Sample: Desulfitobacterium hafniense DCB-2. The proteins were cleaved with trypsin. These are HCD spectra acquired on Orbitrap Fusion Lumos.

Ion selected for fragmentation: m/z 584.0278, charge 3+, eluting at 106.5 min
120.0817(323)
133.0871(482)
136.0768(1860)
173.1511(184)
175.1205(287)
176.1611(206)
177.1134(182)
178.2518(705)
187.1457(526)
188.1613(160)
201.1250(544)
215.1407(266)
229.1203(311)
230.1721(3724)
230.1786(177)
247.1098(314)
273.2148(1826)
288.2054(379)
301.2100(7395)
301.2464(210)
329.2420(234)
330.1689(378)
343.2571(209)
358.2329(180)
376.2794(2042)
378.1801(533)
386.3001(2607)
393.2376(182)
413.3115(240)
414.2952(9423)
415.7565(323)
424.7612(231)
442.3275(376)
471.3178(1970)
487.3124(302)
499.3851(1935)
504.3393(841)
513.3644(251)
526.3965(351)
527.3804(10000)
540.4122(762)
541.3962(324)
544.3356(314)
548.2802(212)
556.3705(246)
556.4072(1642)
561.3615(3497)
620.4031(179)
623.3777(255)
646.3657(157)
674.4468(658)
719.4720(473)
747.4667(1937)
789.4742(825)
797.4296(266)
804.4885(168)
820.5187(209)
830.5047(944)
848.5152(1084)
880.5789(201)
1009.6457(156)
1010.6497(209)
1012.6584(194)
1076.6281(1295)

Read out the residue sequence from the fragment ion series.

The precursor ion at m/z 584.0278 carries charge 3+, so its neutral mass is 1749.062 Da.

y-ion series, C-terminus onward, starting at 19.018 (water plus a proton):
y1 376.2794: +357.2616 = K(+229.16)
y2 504.3393: +128.0599 = Q
y3 561.3615: +57.0222 = G
y4 674.4468: +113.0853 = L/I
y5 789.4742: +115.0274 = D
Gap from the last y ion to MH+: 960.59 = a gap (residues unknown)

b ladder, starting at 1.007 for a proton, read from the N-terminus:
b1 301.2100: +300.2027 = A with the terminal +229.16
b2 414.2952: +113.0852 = L/I
b3 471.3178: +57.0226 = G
b5 747.4667: +276.1489 = a gap, perhaps L/I + Y
b6 848.5152: +101.0485 = T
b8 1076.6281: +228.1129 = a gap, perhaps D + L/I, or E + V, or M + P

Joining the ladders at b 848.5152 and y 789.4742: 113.09 = L/I

Putting the steps together: (tmt)-ALG<gap 276.1489>TLDLGQK(tmt). This is not a full sequence. I and L are not distinguished.

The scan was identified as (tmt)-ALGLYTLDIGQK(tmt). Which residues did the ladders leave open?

276.1489 = LY (calculated 276.147)
Peptide mass: 1749.044 Da (calculated).

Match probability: 0.99
Interpreted peaks:
- 376.2794: y1
- 504.3393: y2
- 561.3615: y3
- 674.4468: y4
- 789.4742: y5
- 301.2100: b1
- 414.2952: b2
- 471.3178: b3
- 747.4667: b5
- 848.5152: b6
- 1076.6281: b8
- 487.3124: y2-17
- 544.3356: y3-17
- 830.5047: b6-18
- 273.2148: a1
- 386.3001: a2
- 719.4720: a5
- 820.5187: a6
- 187.1457: TL-28 internal
- 201.1250: LD-28 internal
- 215.1407: TL internal
- 229.1203: LD internal
- 330.1689: TLD internal
- 136.0768: imm Y
- 230.1721: tag ion